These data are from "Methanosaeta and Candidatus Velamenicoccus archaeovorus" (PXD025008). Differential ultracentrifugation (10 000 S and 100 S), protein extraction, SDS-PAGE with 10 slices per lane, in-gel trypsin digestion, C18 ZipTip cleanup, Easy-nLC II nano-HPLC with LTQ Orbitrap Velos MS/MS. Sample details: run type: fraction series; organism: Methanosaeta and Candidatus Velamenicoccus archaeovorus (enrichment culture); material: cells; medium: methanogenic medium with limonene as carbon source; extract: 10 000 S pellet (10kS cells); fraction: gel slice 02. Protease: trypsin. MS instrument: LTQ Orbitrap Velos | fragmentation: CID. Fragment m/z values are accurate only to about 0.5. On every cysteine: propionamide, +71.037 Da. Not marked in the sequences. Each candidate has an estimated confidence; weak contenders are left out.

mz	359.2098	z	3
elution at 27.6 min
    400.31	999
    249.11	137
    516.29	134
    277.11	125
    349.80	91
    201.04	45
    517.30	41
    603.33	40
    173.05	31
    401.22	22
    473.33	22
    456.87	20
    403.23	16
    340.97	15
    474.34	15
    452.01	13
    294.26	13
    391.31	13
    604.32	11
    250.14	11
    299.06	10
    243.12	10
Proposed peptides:
- YLPDLAAGKK - 99%
Mods: none; Elemental formula: C50H82N12O14; Cleavages seen: 1 of 9; Observed mass: 1074.608 Da
Peak assignments:
    400.31	999 (y8++)
    249.11	137 (a2)
    516.29	134 (n/a)
    277.11	125 (b2)
    349.80	91 (n/a)
    201.04	45 (n/a)
    517.30	41 (n/a)
    603.33	40 (n/a)
    173.05	31 (n/a)
    401.22	22 (n/a)
    473.33	22 (n/a)
    456.87	20 (n/a)
    403.23	16 (n/a)
    340.97	15 (n/a)
    474.34	15 (n/a)
    452.01	13 (n/a)
    294.26	13 (n/a)
    391.31	13 (n/a)
    604.32	11 (n/a)
    250.14	11 (n/a)
    299.06	10 (n/a)
    243.12	10 (n/a)